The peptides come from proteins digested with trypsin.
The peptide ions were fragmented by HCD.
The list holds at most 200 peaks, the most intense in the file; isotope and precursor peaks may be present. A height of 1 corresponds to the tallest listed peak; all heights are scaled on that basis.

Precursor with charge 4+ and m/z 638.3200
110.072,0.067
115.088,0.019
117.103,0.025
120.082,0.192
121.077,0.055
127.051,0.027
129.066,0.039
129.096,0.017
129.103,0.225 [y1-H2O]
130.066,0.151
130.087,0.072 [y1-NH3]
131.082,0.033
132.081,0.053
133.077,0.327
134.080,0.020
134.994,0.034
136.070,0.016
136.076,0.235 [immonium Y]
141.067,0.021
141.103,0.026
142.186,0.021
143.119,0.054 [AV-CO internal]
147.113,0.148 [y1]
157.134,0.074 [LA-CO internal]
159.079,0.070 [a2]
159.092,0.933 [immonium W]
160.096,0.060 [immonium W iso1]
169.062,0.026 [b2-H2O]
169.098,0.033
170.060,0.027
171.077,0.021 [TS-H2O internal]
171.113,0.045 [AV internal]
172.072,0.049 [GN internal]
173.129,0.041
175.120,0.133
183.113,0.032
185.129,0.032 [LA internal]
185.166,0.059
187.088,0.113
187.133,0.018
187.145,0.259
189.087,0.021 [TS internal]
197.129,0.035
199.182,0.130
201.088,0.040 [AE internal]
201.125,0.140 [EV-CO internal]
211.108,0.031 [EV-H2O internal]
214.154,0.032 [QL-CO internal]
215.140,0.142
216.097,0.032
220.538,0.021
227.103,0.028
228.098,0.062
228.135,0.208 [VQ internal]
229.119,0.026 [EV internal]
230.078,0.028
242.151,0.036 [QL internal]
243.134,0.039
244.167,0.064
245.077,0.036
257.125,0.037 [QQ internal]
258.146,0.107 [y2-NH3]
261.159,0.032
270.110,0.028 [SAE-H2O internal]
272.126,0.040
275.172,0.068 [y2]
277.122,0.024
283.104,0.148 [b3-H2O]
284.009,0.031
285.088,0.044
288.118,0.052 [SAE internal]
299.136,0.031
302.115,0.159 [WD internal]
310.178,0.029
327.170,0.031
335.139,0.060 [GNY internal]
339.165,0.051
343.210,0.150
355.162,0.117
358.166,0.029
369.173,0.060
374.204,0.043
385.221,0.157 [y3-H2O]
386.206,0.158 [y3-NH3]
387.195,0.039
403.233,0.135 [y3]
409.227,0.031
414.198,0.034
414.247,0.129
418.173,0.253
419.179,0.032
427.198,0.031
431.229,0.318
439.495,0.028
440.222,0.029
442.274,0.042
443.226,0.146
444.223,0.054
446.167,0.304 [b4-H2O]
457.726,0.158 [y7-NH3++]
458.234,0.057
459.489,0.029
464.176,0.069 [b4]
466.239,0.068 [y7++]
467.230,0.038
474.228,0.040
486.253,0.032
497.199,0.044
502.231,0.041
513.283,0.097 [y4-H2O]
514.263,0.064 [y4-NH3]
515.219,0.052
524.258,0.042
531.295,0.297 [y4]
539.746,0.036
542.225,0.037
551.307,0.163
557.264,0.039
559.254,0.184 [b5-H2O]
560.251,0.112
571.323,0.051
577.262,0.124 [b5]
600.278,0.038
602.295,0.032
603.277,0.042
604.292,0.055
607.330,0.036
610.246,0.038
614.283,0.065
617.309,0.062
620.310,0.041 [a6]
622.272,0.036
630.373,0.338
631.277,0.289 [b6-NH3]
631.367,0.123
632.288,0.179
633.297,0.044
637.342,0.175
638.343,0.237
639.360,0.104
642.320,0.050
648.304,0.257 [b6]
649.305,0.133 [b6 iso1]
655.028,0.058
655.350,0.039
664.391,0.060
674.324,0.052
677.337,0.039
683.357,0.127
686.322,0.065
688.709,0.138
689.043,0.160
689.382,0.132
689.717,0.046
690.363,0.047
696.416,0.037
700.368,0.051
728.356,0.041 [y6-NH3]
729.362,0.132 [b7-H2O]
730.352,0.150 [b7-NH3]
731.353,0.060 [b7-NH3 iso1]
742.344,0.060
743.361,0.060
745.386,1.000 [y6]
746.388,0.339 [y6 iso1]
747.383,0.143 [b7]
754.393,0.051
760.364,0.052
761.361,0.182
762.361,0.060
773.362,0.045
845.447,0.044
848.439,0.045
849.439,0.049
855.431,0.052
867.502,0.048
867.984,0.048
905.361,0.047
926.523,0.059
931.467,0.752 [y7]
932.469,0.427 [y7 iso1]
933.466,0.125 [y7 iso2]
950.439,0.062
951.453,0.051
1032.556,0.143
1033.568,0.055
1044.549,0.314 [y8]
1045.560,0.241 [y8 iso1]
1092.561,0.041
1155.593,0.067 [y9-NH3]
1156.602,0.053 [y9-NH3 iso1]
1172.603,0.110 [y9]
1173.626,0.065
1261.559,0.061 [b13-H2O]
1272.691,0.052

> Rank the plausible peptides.
- EGNYLAVGTSSAEVQLWDVQQQK, probability 0.99

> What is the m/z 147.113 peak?
The identity of the m/z 147.113 peak is y1: the last residue (K), charge 1+.

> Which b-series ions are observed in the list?
b4, b5, b6 and b7.

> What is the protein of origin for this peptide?
Cell division cycle protein 20 homolog (CDC20, Q12834), residues 237 to 259.

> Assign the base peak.
m/z 745.386 is identified as y6, representing the last 6 residues (DVQQQK), charge 1+.